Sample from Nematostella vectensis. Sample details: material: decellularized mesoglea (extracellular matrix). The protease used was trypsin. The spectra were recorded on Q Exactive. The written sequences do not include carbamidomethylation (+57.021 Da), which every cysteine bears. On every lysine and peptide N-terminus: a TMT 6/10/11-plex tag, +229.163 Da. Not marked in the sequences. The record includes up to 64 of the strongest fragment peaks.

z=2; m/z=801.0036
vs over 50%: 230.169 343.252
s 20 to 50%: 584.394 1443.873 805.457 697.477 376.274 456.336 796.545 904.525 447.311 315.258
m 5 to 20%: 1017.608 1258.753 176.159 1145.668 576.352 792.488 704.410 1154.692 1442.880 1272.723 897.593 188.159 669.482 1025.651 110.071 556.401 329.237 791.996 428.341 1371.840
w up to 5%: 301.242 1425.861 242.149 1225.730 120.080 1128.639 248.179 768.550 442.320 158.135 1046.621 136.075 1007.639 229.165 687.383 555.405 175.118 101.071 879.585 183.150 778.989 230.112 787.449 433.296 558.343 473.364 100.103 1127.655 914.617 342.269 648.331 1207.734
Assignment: LLQLVTQEAK 0.99
Share of listed intensity explained: 79% | Backbone bonds with an ion: 9 of 9 | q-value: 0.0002 | Protein: Uncharacterized protein (NEMVEDRAFT_v1g245328, A7SHL9) | Measured neutral mass: 1599.993 Da | Residues the ladder does not order: none
Ion assignments: 101.071 (immonium Q) | 230.112 (TQ internal) | 230.169 (cleaved tag) | 242.149 (LQ internal) | 315.258 (a(1)) | 343.252 (b(1)) | 376.274 (y(1)) | 428.341 (a(2)) | 447.311 (y(2)) | 456.336 (b(2)) | 556.401 (a(3)) | 558.343 (y(3)-H2O) | 576.352 (y(3)) | 584.394 (b(3)) | 669.482 (a(4)) | 687.383 (y(4)-NH3) | 697.477 (b(4)) | 704.410 (y(4)) | 768.550 (a(5)) | 787.449 (y(5)-H2O) | 791.996 (p-H2O²⁺) | 792.488 (p-NH3²⁺) | 796.545 (b(5)) | 805.457 (y(5)) | 879.585 (b(6)-H2O) | 897.593 (b(6)) | 904.525 (y(6)) | 1007.639 (b(7)-H2O) | 1017.608 (y(7)) | 1025.651 (b(7)) | 1127.655 (y(8)-H2O) | 1128.639 (y(8)-NH3) | 1145.668 (y(8)) | 1154.692 (b(8)) | 1225.730 (b(9)) | 1258.753 (y(9))